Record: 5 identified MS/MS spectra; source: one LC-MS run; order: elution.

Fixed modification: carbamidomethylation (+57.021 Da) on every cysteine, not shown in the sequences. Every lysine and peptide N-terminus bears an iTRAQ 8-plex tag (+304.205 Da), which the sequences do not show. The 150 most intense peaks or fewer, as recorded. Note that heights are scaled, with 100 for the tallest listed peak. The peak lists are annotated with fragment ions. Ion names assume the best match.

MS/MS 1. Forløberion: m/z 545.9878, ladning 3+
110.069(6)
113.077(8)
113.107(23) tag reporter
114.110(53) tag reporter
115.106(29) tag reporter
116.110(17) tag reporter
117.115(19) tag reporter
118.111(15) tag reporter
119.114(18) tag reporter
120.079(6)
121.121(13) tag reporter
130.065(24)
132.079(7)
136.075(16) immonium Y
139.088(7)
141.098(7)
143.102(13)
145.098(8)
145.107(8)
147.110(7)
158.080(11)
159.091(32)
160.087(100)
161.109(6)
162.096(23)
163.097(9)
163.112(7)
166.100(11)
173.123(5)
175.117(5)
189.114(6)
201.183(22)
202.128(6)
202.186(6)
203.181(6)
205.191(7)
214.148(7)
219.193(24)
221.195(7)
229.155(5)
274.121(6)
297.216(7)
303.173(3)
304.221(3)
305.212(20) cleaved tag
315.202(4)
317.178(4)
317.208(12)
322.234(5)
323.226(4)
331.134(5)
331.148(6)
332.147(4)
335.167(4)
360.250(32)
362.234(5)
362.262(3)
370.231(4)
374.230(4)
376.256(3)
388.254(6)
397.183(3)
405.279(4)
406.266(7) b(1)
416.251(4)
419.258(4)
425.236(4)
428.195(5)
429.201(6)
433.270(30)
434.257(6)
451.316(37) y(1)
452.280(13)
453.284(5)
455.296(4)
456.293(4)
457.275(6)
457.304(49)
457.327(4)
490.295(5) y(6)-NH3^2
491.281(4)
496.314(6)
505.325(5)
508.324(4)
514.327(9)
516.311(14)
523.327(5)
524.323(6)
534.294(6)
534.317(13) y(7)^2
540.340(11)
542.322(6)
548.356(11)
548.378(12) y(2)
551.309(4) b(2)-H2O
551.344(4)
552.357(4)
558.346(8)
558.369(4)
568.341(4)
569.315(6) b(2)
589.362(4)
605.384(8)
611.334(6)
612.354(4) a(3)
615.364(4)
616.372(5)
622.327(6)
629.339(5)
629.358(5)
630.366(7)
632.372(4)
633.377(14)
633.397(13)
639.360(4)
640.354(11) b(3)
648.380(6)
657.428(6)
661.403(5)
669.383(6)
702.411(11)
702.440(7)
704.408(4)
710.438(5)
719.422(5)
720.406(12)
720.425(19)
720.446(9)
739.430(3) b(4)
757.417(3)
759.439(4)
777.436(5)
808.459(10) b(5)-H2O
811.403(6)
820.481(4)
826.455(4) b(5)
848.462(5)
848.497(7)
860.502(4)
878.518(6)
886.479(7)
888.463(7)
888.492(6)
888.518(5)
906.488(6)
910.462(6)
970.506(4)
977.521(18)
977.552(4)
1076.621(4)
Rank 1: TYAVSYVPK (90%)
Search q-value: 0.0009 | Species: Mus musculus | Precursor neutral mass: 1634.942 Da | Order taken from the database: Y6-V7

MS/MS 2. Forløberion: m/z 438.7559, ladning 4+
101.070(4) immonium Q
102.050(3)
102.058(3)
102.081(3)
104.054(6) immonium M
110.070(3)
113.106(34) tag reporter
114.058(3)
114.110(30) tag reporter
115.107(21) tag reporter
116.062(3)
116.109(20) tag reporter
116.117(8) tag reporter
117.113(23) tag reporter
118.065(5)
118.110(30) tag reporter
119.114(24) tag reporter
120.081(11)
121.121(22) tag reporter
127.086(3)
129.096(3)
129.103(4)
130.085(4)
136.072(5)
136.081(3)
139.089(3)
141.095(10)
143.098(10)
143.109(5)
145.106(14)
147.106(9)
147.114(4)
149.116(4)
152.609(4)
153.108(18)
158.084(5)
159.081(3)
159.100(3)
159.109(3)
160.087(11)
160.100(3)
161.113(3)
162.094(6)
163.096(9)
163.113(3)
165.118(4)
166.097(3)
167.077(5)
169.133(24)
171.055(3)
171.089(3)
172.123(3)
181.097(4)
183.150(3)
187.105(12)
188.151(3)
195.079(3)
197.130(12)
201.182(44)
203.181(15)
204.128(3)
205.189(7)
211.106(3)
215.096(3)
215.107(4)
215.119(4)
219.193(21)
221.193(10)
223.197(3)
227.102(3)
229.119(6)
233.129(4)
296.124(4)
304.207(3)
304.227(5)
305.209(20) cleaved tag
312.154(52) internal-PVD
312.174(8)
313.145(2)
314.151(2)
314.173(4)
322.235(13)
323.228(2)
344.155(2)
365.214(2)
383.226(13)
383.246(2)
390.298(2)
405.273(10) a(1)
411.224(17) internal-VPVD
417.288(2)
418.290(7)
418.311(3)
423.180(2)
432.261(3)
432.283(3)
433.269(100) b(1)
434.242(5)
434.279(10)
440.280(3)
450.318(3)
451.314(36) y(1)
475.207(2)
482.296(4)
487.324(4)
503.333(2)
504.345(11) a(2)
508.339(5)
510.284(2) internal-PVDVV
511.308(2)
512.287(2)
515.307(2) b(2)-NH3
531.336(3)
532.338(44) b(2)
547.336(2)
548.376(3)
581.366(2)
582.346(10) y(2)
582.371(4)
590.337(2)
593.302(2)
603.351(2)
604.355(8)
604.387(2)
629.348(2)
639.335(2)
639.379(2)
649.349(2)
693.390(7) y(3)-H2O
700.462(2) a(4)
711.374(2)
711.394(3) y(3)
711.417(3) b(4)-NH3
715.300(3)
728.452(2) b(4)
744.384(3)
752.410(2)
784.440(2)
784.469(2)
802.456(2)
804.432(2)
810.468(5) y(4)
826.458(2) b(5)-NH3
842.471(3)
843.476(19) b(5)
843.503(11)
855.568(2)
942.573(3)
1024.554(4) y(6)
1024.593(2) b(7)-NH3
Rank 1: QVPVDVVEMK (99%)
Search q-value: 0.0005 | Species: Mus musculus | Precursor neutral mass: 1750.994 Da | Order taken from the database: P3-V4

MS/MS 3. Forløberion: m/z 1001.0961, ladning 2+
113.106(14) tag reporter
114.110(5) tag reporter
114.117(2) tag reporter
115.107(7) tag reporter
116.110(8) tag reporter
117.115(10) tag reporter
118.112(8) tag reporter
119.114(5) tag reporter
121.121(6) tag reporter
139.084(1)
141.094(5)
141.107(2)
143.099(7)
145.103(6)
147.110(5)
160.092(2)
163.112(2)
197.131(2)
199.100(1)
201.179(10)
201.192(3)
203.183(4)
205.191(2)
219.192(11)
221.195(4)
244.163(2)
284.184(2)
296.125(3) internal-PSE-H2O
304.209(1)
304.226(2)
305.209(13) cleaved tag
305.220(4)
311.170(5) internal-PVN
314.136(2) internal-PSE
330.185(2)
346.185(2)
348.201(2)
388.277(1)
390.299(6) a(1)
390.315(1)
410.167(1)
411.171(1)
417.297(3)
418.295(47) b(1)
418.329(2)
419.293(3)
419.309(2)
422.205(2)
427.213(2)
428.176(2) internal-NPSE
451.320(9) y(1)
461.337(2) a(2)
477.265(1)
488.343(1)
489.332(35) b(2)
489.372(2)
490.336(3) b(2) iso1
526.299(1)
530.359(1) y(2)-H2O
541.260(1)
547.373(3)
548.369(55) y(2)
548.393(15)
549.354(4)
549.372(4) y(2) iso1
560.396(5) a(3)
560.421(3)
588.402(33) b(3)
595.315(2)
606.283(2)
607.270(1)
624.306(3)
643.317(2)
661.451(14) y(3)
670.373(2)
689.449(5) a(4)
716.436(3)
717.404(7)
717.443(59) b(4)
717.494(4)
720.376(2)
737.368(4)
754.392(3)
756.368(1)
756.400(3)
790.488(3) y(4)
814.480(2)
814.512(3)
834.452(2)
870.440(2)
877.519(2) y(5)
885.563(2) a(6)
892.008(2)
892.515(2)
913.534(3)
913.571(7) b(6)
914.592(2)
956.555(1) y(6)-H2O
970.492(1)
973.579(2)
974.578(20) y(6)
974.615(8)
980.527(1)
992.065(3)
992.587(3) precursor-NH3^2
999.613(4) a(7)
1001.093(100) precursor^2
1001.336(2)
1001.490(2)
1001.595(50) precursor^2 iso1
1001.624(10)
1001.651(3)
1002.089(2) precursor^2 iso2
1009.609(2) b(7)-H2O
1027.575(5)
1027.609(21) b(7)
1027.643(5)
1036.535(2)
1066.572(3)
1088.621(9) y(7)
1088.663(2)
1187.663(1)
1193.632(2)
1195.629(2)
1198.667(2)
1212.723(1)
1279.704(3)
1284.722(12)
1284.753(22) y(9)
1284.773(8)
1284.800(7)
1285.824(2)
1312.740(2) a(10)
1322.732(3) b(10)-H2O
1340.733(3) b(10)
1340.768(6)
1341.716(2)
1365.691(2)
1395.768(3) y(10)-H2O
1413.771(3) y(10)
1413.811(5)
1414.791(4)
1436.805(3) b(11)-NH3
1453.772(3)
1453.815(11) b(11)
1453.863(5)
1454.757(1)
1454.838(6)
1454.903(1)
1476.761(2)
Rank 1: IAVEPVNPSELPK (99%)
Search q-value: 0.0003 | Species: Mus musculus | Precursor neutral mass: 2000.178 Da | Order taken from the database: P5-V6

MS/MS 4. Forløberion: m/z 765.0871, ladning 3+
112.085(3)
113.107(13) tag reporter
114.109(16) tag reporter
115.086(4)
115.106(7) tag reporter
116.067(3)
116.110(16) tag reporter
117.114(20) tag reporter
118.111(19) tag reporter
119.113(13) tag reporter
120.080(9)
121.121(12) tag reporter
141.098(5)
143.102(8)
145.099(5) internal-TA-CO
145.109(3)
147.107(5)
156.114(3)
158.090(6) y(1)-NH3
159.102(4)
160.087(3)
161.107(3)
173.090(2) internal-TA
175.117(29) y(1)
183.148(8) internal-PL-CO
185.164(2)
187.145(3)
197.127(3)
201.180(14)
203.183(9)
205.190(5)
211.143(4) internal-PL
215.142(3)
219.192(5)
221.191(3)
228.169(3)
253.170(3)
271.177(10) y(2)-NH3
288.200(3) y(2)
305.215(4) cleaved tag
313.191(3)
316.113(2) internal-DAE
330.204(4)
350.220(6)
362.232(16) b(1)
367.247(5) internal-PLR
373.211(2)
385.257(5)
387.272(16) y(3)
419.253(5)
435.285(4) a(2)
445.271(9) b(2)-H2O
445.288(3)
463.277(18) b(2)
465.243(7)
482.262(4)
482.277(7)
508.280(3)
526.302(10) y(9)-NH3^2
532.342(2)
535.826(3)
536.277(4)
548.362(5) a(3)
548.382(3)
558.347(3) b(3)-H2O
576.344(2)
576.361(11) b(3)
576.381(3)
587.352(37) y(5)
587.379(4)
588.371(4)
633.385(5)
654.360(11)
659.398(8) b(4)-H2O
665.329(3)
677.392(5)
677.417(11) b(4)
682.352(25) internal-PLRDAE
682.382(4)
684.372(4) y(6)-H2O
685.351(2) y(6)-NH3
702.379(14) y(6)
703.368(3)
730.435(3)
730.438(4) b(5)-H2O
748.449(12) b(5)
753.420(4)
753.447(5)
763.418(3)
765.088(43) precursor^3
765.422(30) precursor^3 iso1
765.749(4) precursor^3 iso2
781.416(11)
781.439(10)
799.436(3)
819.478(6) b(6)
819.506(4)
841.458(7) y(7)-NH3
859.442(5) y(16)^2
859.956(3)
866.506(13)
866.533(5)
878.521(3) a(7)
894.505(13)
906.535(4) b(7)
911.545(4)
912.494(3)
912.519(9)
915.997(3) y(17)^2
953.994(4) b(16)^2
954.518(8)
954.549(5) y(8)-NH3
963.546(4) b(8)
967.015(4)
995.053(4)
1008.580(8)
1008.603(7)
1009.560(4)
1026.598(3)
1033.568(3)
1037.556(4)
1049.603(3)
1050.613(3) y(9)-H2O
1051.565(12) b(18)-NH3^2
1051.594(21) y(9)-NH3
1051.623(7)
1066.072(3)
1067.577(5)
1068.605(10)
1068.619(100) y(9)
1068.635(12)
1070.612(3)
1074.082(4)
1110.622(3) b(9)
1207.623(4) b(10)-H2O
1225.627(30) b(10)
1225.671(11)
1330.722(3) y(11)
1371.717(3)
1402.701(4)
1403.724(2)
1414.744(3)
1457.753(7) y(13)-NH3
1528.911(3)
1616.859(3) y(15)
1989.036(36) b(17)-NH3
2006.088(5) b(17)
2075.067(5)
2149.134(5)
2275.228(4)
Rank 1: GTITAASGFDPLRDAEVLR (99%)
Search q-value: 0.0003 | Species: Mus musculus | Precursor neutral mass: 2292.239 Da | Order taken from the database: P11-R13, A15-E16

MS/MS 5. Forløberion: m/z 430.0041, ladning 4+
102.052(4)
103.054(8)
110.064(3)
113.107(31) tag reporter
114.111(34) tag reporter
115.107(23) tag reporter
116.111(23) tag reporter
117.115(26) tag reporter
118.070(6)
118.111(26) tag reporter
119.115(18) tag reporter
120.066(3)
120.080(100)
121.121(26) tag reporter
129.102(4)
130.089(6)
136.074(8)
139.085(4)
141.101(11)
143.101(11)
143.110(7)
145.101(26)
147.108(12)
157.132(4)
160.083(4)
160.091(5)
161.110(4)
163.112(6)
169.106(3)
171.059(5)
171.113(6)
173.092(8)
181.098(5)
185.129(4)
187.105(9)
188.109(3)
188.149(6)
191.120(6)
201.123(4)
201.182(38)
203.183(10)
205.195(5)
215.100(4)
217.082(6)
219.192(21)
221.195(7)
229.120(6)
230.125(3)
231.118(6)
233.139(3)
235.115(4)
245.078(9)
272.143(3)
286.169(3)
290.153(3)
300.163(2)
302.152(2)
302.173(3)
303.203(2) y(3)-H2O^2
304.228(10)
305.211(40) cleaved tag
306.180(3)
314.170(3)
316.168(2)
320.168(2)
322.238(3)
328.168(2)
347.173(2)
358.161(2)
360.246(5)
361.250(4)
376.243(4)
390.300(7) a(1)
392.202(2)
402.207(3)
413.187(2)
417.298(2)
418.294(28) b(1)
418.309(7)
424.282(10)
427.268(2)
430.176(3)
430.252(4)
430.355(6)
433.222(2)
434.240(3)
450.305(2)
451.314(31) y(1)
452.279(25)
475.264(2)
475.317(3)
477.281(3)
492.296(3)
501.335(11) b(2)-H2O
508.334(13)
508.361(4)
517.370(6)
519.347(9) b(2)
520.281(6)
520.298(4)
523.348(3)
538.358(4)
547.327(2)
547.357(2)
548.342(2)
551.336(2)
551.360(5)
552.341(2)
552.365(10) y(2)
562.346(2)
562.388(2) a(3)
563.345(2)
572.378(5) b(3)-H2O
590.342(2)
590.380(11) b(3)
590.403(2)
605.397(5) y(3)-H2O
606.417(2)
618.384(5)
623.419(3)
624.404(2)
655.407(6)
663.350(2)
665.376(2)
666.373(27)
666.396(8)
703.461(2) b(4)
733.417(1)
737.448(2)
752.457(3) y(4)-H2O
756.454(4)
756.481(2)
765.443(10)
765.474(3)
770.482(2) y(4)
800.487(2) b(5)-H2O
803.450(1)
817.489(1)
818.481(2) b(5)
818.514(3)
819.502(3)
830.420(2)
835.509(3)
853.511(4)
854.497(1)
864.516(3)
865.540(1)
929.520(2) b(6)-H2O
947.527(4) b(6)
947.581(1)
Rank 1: ITALDEFATK (99%)
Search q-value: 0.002 | Species: Mus musculus | Precursor neutral mass: 1715.987 Da | Order taken from the database: F7-A8

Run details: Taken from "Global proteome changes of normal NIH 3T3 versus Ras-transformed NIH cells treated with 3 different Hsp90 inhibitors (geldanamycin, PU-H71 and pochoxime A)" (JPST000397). The material is from Mus musculus. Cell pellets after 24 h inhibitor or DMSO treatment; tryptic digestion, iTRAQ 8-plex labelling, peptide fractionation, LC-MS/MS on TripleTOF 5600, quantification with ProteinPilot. Sample details: material: cultured fibroblast cells; time: 24 h treatment; medium: DMEM with 10% fetal bovine serum; mixed in run: normal NIH-3T3 and Ras-transformed NIH-3T3 cells treated with vehicle (DMSO), geldanamycin, PU-H71 or pochoxime A. Protease for the digest: trypsin. MS/MS acquired on TripleTOF 5600.